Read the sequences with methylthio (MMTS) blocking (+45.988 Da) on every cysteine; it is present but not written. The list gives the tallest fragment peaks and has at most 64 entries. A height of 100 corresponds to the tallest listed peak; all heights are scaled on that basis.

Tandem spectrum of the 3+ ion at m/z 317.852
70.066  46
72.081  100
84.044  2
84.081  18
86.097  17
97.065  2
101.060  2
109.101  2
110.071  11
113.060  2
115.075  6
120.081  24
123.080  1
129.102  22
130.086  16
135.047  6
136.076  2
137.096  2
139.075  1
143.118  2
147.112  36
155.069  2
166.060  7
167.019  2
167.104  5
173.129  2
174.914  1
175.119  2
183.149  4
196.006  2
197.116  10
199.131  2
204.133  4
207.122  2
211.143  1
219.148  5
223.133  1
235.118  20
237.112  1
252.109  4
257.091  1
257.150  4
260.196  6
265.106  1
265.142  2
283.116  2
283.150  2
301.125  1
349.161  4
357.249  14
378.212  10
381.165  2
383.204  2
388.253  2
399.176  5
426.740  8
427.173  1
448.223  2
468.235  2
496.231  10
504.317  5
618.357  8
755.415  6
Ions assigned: y_1 +K at 147.11, y_2 +L at 260.20, y_3 +P at 357.25, y_4 +F at 504.32, y_5 +N at 618.36, y_6 +H at 755.42, y_6 2+ at 378.21, y_7 2+ +P at 426.74, b_4 at 448.22, y_1-H2O at 129.10, y_1-NH3 at 130.09, internal PL-CO at 183.15, internal PH-CO at 207.12, internal PL at 211.14, internal PH at 235.12, internal HN at 252.11, internal PHN at 349.16, internal HNF at 399.18, internal PHNF at 496.23, immonium P at 70.07, immonium V at 72.08, immonium K-NH3 at 84.08, immonium L/I at 86.10, immonium H at 110.07, immonium F at 120.08
Match: VPHNFPLK
How sure: secure, 99%
Modified residues: none | Formula: C46H70N12O10 | Calculated monoisotopic mass: 950.5338 Da | Matched intensity: 81% | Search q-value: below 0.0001 | Measured neutral mass: 950.534 Da | Residues the ladder does not order: none

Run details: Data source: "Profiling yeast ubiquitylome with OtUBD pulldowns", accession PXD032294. The sample material stems from Saccharomyces cerevisiae. Conditions of this sample: material: whole cell lysate, affinity pulldown eluate; medium: YPD; time: mid-exponential phase. Enzyme: trypsin. The peptides were measured on Q Exactive.